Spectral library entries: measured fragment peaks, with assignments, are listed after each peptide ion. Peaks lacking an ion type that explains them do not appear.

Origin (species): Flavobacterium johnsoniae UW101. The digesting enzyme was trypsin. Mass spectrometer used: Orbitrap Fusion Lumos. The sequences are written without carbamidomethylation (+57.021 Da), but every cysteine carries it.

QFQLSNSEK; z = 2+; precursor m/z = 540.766
120.080;284 [immonium F],
129.101;240 [y1-H2O],
130.085;171 [y1-NH3],
147.112;326 [y1],
248.138;276 [a2],
258.122;239 [b2-H2O],
258.143;102 [y2-H2O],
259.106;227 [b2-NH3],
276.133;231 [b2],
363.185;241 [y3],
386.180;167 [b3-H2O],
387.164;574 [b3-NH3],
394.198;176 [y7-H2O++],
477.228;238 [y4],
499.263;98 [b4-H2O],
531.762;607 [precursor-H2O++],
564.259;1000 [y5],
677.343;713 [y6],
700.336;78 [b6-H2O],
788.375;526 [y7-NH3],
805.399;331 [y7],
916.407;81 [b8-H2O],
952.467;100 [y8]
Match confidence: 0.99

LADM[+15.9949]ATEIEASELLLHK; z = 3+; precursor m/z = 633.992
157.133;644 [a2],
185.127;351 [b2],
217.081;131 [int. SE],
219.078;107 [int. M[+15.9949]A],
231.096;151 [int. TE],
243.134;138 [int. EI],
251.149;222 [int. LH],
263.068;368 [int. DM[+15.9949]],
266.159;339 [y2-H2O],
284.171;581 [y2],
300.154;174 [b3],
334.105;293 [int. ADM[+15.9949]],
397.254;442 [y3],
510.337;449 [y4],
576.831;126 [y10++],
601.267;118 [b6-H2O],
623.421;377 [y5],
730.305;318 [b7-H2O],
734.452;129 [y6-H2O],
748.314;521 [b7],
752.463;307 [y6],
839.494;952 [y7],
861.395;181 [b8],
910.530;1000 [y8],
1021.563;251 [y9-H2O],
1039.572;822 [y9],
1152.651;326 [y10],
1281.692;184 [y11]
Match confidence: 0.99

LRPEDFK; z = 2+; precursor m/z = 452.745
101.106;16 [immonium K],
120.080;146 [immonium F],
129.101;272 [y1-H2O],
130.085;136 [y1-NH3],
147.112;244 [y1],
227.102;20 [int. PE],
253.165;207 [b2-NH3],
270.191;115 [b2],
276.169;52 [y2-H2O],
277.153;22 [y2-NH3],
294.180;383 [y2],
342.128;131 [int. PED],
409.207;16 [y3],
468.291;28 [a4],
496.285;77 [b4],
611.311;1000 [b5],
635.300;51 [y5],
730.383;49 [a6],
758.377;72 [b6]
Match confidence: 0.98